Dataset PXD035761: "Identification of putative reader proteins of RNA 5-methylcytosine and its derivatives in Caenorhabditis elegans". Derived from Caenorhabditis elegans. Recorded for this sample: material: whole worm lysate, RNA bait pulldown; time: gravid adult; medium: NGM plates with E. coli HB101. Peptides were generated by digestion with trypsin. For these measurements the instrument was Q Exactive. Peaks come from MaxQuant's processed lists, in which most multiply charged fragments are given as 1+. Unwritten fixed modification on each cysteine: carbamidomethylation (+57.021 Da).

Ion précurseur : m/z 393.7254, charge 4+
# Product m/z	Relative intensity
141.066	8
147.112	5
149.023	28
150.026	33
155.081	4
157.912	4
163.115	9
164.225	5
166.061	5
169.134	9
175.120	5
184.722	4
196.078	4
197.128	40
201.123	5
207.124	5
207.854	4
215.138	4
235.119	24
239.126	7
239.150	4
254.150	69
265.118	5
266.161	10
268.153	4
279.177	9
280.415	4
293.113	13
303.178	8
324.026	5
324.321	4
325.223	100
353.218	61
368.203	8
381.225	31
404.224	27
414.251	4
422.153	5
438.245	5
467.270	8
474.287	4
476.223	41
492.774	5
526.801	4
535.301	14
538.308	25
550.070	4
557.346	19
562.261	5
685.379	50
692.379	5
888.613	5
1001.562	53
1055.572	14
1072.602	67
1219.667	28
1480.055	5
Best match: [Delta:H(2)C(2)]-LGGVFAVRPNPGPHK
P(correct): 0.85
Precursor mass error: -0.5 ppm
Explained intensity: 60%
Bonds covered: 9 of 14
Species: Caenorhabditis elegans
Order not fixed by the main ion series: L1-G2, V7-N10, P13-H14
Peak assignments: 147.112 = y1, 155.081 = internal PG, 169.134 = a2, 197.128 = b2, 207.124 = internal PH-28, 235.119 = internal PH, 254.150 = b3, 266.161 = y2-18, 268.153 = y5(2+), 325.223 = a4, 353.218 = b4, 368.203 = internal RPN, 381.225 = y3, 438.245 = y4, 467.270 = internal VRPN, 492.774 = y9-17(2+), 535.301 = y5, 1001.562 = y9, 1055.572 = y10-17, 1072.602 = y10, 1219.667 = y11